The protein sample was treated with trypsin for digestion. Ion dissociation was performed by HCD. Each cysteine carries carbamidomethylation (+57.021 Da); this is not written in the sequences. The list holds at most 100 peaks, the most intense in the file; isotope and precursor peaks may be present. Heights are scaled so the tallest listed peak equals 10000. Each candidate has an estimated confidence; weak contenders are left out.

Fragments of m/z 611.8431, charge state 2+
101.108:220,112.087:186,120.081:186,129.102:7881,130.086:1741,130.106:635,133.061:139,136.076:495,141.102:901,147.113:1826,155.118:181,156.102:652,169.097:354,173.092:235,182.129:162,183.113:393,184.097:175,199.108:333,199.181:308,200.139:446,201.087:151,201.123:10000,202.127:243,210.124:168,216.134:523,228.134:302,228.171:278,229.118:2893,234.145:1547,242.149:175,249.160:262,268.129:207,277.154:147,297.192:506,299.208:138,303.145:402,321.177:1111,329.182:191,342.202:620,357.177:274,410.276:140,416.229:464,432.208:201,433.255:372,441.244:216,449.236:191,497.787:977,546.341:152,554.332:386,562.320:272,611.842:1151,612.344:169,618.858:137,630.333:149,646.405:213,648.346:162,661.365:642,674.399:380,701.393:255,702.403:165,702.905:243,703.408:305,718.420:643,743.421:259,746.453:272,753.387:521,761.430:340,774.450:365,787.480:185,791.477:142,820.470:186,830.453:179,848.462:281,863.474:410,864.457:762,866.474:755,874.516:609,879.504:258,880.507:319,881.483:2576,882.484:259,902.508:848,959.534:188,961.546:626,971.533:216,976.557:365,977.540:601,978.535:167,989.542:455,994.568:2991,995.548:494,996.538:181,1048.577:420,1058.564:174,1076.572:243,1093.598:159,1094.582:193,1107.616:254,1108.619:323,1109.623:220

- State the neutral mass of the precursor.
  1221.672 Da [(m/z − 1.00728) × 2].

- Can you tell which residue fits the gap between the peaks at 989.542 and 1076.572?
  Difference 87.030, in line with serine (S) (residue mass 87.032).

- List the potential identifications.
  DILYRLQSSK
How sure: near certain, 99%
Close rivals: none found

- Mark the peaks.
  201.123: a2+; 129.102: y1-H2O+; 994.568: y8+; 229.118: b2+; 881.483: y7+; 147.113: y1+; 130.086: y1-NH3+; 234.145: y2+; 611.842: precursor++; 321.177: y3+; 497.787: y8++; 902.508: b7+; 864.457: y7-NH3+; 718.420: y6+; 661.365: b5+; 130.106: y1-H2O+ iso1; 961.546: a8+; 342.202: b3+; 874.516: a7+; 977.540: y8-NH3+; 216.134: y2-H2O+; 136.076: immonium Y; 989.542: b8+; 1048.577: a9+; 863.474: y7-H2O+; 554.332: y9++; 433.255: int. LYR; 976.557: y8-H2O+; 774.450: b6+; 562.320: y5+; 746.453: a6+; 249.160: int. LY-CO; 882.484: y7+ iso1; 701.393: y6-NH3+; 202.127: a2+ iso1; 1076.572: b9+; 101.108: immonium K; 971.533: b8-H2O+; 441.244: y7++; 432.208: y4-NH3+; 329.182: int. LQS; 449.236: y4+; 112.087: immonium R-NH3; 242.149: int. LQ; 1058.564: b9-H2O+; 612.344: precursor++ iso1; 546.341: int. ILYR; 277.154: int. LY

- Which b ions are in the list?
  b2, b3, b5, b6, b7, b8 and b9.